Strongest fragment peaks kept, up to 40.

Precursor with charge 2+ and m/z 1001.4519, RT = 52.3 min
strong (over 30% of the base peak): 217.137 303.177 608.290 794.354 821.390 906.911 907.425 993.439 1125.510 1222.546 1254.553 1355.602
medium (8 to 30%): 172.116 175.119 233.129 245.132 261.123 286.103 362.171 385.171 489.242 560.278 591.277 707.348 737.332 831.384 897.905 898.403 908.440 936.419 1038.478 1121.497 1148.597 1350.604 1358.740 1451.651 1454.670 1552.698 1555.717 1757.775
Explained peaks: 608.290 = y5+; 737.332 = y6+; 794.354 = y7+; 1038.478 = y9+; 1125.510 = y10+; 1254.553 = y11+; 1355.602 = y12+; 1454.670 = y13+; 1555.717 = y14+; 1757.775 = y16+; 245.132 = b2+; 1451.651 = b14+; 217.137 = a2+
Top hit: MLN[Deamidated]STVTESMIGEGC[Carbamidomethyl]MIK, secure
Elemental formula: C81H140N20O30S4; Precursor error: -1.7 ppm; Backbone bonds with an ion: 11 of 17; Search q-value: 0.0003; Source protein: Glucose-1-phosphate adenylyltransferase (glgC, P52415); Organism: Synechocystis sp.; Stretches of unproven order: M1-L2, N3-S4, M10-I11, C15-K18

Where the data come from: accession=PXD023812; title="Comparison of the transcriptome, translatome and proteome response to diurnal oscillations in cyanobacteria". Source organism: Synechocystis sp. PCC 6803 substr. GT-I. Conditions of this sample: strain: PCC 6803 substrain GT-I; material: cells; medium: BG-11; setting: turbidostat photobioreactor, artificial day-night light regime, 7% CO2. The digest was prepared with trypsin. Precursors were fragmented using HCD; instrument: Q Exactive HF.